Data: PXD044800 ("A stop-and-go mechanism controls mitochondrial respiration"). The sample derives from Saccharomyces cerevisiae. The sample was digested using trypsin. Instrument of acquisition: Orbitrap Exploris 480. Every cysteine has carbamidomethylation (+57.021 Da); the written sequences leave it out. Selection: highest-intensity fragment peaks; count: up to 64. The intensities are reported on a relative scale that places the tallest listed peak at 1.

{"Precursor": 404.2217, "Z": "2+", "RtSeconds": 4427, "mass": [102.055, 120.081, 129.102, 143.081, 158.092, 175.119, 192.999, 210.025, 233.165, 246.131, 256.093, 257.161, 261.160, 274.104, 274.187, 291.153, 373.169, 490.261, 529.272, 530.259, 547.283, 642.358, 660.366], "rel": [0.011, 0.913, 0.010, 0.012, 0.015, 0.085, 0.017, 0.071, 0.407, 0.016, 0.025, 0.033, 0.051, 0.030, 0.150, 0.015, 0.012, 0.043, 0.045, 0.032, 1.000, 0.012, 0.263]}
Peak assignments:
y5 547.283
Imm-F 120.081
a2 233.165
y6 660.366
y2 274.187
y1 175.119
b2 261.160
y5-H2O 529.272
y4 490.261
y2-NH3 257.161
y5-NH3 530.259
internal-GSE 274.104
internal-GSE-H2O 256.093
y1-NH3 158.092
y6-H2O 642.358
internal-GSEV 373.169
Imm-E 102.055
Likeliest peptide: FLGSEVR [confident, 99%]
Modifications: none
Formula: C36H58N10O11
Precursor error: +0.2 ppm
Backbone bonds with an ion: 5 of 6
Species: Saccharomyces cerevisiae
Residues whose order the peaks leave open: S4-E5